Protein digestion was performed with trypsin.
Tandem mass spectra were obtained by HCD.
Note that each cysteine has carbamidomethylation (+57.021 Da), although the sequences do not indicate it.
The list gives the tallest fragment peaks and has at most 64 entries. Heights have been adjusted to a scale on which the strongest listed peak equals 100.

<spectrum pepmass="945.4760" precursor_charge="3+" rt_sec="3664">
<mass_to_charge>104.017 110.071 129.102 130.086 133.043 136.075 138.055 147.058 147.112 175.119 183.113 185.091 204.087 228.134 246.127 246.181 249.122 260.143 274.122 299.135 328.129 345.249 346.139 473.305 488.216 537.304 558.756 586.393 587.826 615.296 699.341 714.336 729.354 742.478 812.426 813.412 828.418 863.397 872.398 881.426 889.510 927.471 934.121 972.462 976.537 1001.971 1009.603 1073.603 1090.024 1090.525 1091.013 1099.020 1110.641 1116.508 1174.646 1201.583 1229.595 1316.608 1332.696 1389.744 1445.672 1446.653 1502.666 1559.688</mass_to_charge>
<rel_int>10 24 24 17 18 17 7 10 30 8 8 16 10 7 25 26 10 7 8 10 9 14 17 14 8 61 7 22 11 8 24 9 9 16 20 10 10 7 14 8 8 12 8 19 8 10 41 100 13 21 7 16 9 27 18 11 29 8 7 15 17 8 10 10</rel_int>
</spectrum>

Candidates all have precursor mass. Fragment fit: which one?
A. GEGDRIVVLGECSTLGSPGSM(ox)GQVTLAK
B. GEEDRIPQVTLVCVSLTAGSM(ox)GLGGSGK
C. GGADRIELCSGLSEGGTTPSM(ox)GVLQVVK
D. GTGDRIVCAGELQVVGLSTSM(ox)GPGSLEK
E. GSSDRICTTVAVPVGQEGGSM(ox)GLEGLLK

Answer: C

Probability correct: 99%
What each peak is: 147.112 y1 +K, 246.181 y2 +V, 345.249 y3 +V, 473.305 y4 +Q, 586.393 y5 +L, 742.478 y7 +GV, 889.510 y8 +M(ox), 976.537 y9 +S, 1073.603 y10 +P, 537.304 y10++, 1174.646 y11 +T, 587.826 y11++, 1332.696 y13 +GT, 1389.744 y14 +G, 699.341 b7, 812.426 b8 +L, 972.462 b9 +C, 1116.508 b11 +SG, 558.756 b11++, 1229.595 b12 +L, 615.296 b12++, 1316.608 b13 +S, 1445.672 b14 +E, 1502.666 b15 +G, 1559.688 b16 +G, 129.102 y1-H2O, 130.086 y1-NH3, 1009.603 y10-CH4SO, 1110.641 y11-CH4SO, 714.336 b14-H2O++, 872.398 b18-H2O++, 185.091 int. PS, 228.134 int. QV, 246.127 int. LC-CO, 274.122 int. LC, 488.216 int. PSM(ox)GV, 133.043 imm C(cam)